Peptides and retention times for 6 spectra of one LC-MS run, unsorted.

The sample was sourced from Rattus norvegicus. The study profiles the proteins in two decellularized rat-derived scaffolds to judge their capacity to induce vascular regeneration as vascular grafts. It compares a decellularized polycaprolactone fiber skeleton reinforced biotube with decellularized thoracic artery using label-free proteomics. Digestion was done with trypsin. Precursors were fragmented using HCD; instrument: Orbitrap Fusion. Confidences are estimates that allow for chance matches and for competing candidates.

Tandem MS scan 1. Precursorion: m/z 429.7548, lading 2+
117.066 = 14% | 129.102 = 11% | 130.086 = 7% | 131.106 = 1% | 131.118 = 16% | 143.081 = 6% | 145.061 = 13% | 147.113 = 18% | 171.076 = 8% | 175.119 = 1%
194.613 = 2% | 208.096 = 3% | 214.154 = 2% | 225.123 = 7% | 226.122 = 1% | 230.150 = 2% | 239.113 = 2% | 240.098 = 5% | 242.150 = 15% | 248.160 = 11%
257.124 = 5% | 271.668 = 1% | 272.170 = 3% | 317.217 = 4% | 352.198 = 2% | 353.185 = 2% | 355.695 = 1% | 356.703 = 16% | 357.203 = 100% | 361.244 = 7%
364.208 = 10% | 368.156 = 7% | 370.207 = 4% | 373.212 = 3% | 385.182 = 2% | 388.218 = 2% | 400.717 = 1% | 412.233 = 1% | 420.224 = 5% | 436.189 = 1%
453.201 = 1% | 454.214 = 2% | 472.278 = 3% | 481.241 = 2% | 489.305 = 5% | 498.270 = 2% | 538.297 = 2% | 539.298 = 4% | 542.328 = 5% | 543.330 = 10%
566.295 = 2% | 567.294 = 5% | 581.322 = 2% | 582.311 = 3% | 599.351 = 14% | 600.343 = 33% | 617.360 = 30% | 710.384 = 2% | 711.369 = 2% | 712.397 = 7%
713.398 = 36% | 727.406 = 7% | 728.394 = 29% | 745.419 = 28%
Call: IQQQLTK
ID confidence: 0.99
Ion assignments: 129.102 -> y1-H2O, 130.086 -> y1-NH3, 147.113 -> y1, 214.154 -> a2, 225.123 -> b2-NH3, 230.150 -> y2-H2O, 242.150 -> b2, 248.160 -> y2, 257.124 -> int QQ, 352.198 -> b3-H2O, 353.185 -> b3-NH3, 361.244 -> y3, 364.208 -> y6-H2O++, 370.207 -> b3, 373.212 -> y6++, 385.182 -> int QQQ, 472.278 -> y4-NH3, 481.241 -> b4-NH3, 489.305 -> y4, 498.270 -> b4, 599.351 -> y5-H2O, 617.360 -> y5, 712.397 -> b6, 727.406 -> y6-H2O, 728.394 -> y6-NH3, 745.419 -> y6
RT (min): 7.0

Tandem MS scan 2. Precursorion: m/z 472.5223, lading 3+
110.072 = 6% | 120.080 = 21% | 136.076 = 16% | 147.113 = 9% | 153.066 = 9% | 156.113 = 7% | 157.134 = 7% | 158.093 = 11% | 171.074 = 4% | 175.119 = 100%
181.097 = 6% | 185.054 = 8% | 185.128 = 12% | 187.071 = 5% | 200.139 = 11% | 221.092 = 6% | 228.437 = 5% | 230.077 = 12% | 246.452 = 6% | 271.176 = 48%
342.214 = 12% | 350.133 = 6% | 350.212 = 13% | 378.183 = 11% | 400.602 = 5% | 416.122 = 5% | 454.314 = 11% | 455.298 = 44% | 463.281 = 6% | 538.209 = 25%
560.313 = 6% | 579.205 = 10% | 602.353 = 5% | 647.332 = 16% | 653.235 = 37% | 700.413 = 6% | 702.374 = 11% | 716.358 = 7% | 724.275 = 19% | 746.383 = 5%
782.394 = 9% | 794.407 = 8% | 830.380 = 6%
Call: DNYGELADC[Carbamidomethyl]C[Carbamidomethyl]AK
ID confidence: 0.99
Ion assignments: 136.076 -> immonium Y, 147.113 -> y1, 200.139 -> y2-H2O, 230.077 -> b2, 350.133 -> int YGE, 378.183 -> y3, 538.209 -> y4, 579.205 -> b5, 653.235 -> y5, 724.275 -> y6
RT (min): 21.3

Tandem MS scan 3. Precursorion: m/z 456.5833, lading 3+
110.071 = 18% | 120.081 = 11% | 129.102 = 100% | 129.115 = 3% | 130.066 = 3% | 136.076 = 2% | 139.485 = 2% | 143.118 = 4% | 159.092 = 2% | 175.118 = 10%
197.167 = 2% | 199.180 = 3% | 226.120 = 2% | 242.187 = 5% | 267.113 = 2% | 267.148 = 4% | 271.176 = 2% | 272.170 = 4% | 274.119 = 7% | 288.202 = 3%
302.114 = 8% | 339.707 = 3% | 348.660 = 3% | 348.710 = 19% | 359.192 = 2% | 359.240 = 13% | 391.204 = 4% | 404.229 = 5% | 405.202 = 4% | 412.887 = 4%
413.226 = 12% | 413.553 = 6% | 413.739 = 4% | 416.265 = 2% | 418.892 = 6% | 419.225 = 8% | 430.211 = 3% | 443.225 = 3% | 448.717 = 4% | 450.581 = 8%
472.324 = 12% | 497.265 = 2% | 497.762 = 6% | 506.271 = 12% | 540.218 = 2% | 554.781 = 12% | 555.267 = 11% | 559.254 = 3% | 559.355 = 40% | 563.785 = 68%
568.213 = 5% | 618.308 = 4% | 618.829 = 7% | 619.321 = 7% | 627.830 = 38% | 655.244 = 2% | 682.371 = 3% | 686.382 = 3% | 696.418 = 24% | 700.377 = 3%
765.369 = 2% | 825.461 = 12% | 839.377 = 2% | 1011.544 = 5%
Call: LKDWEHSIALR
ID confidence: 0.90
Ion assignments: 110.071 -> immonium H, 129.115 -> immonium R, 159.092 -> immonium W, 175.118 -> y1, 242.187 -> b2, 271.176 -> y2-NH3, 274.119 -> int DW-CO, 288.202 -> y2, 302.114 -> int DW, 339.707 -> y6-H2O++, 348.710 -> y6++, 359.240 -> y3, 404.229 -> y7-H2O++, 405.202 -> b6++, 413.226 -> y7++, 418.892 -> y10+++, 419.225 -> y10+++ isotope, 430.211 -> int KDW, 448.717 -> b7++, 450.581 -> prec-H2O+++, 472.324 -> y4, 497.265 -> y8-H2O++, 497.762 -> y8-NH3++, 506.271 -> y8++, 540.218 -> int WEHS, 554.781 -> y9-H2O++, 555.267 -> y9-NH3++, 559.254 -> int KDWE, 559.355 -> y5, 563.785 -> y9++, 568.213 -> int DWEH, 618.829 -> y10-H2O++, 619.321 -> y10-NH3++, 627.830 -> y10++, 696.418 -> y6, 825.461 -> y7, 1011.544 -> y8
RT (min): 35.7

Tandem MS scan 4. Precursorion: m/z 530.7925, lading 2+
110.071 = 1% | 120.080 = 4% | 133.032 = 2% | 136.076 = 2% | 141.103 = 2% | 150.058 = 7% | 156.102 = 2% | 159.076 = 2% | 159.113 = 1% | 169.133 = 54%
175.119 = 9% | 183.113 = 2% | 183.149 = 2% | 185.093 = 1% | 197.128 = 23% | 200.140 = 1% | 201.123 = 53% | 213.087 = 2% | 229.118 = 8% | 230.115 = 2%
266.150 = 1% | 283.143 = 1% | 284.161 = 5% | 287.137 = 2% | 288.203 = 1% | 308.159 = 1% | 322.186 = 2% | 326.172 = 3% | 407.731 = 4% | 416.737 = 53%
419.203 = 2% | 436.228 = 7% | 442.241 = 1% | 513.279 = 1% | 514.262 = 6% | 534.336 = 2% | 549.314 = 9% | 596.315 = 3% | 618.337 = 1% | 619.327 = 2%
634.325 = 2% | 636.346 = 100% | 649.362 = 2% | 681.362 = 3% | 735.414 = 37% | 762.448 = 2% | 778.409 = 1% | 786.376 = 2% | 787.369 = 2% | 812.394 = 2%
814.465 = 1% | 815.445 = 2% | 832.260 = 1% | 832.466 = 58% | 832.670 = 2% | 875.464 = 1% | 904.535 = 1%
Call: DLPVSINFR
ID confidence: 0.99
Ion assignments: 120.080 -> immonium F, 169.133 -> int PV-CO, 175.119 -> y1, 197.128 -> int PV, 201.123 -> a2, 229.118 -> b2, 266.150 -> int PVS-H2O, 284.161 -> int PVS, 308.159 -> b3-H2O, 322.186 -> y2, 326.172 -> b3, 407.731 -> y7-H2O++, 416.737 -> y7++, 419.203 -> y3-NH3, 436.228 -> y3, 549.314 -> y4, 618.337 -> y5-H2O, 636.346 -> y5, 735.414 -> y6, 815.445 -> y7-NH3, 832.466 -> y7
RT (min): 71.6

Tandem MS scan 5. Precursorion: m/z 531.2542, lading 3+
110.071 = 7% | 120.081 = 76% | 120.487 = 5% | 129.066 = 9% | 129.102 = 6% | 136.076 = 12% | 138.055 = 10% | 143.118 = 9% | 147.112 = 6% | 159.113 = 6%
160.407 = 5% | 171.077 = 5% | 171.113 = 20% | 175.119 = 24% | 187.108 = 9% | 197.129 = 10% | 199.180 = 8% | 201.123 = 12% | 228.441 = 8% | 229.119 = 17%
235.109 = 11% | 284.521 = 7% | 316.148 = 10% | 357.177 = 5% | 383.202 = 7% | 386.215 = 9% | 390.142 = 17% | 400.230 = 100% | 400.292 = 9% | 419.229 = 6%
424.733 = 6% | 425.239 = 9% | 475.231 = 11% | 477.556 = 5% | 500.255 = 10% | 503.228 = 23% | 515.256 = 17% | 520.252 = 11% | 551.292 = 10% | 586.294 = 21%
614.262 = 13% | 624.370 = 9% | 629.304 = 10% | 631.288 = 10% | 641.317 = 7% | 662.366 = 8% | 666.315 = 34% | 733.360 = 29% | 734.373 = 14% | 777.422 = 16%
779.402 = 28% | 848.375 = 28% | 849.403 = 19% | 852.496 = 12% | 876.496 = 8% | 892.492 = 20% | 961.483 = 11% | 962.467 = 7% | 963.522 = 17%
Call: AM[Oxidation]GNLQIDFADPQR
ID confidence: 0.99
Ion assignments: 120.081 -> immonium F, 175.119 -> y1, 201.123 -> int ID-CO, 229.119 -> int ID, 357.177 -> int QID, 383.202 -> y3-NH3, 390.142 -> b4, 400.230 -> y3, 475.231 -> a5, 503.228 -> b5, 515.256 -> y4, 586.294 -> y5, 614.262 -> b6-NH3, 631.288 -> b6, 733.360 -> y6, 848.375 -> y7, 961.483 -> y8
RT (min): 66.5

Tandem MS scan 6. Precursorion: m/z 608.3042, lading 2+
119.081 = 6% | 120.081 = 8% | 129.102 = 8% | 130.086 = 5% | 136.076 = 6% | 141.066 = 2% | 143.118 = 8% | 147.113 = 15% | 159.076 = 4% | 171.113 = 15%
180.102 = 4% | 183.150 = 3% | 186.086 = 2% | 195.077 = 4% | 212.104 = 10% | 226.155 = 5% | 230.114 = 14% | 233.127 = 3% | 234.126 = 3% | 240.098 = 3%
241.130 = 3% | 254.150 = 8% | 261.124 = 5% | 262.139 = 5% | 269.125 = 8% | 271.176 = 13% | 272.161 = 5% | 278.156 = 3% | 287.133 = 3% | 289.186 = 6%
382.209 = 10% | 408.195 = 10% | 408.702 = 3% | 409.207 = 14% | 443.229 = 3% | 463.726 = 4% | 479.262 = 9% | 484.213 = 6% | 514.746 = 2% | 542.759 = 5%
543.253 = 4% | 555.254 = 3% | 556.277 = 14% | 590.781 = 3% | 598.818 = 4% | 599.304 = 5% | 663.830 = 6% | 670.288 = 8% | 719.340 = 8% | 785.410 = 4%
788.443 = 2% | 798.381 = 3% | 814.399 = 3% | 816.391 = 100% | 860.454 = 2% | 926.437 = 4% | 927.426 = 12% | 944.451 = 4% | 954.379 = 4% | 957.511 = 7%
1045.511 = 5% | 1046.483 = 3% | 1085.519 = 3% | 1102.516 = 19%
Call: LGTQPYFFDK
ID confidence: 0.99
Ion assignments: 120.081 -> immonium F, 129.102 -> y1-H2O, 130.086 -> y1-NH3, 136.076 -> immonium Y, 141.066 -> int GT-H2O, 143.118 -> a2, 147.113 -> y1, 159.076 -> int GT, 171.113 -> b2, 212.104 -> int TQ-H2O, 230.114 -> int TQ, 233.127 -> int PY-CO, 254.150 -> b3-H2O, 261.124 -> int PY, 262.139 -> y2, 269.125 -> int GTQ-H2O, 272.161 -> b3, 287.133 -> int GTQ, 382.209 -> b4-H2O, 408.195 -> int PYF, 408.702 -> y6++, 409.207 -> y3, 463.726 -> y7-H2O++, 479.262 -> b5-H2O, 514.746 -> y8-NH3++, 542.759 -> y9-H2O++, 543.253 -> y9-NH3++, 556.277 -> y4, 599.304 -> prec-H2O++, 670.288 -> int PYFFD, 719.340 -> y5, 798.381 -> y6-H2O, 816.391 -> y6, 926.437 -> y7-H2O, 927.426 -> y7-NH3, 944.451 -> y7, 1045.511 -> y8, 1102.516 -> y9
RT (min): 51.9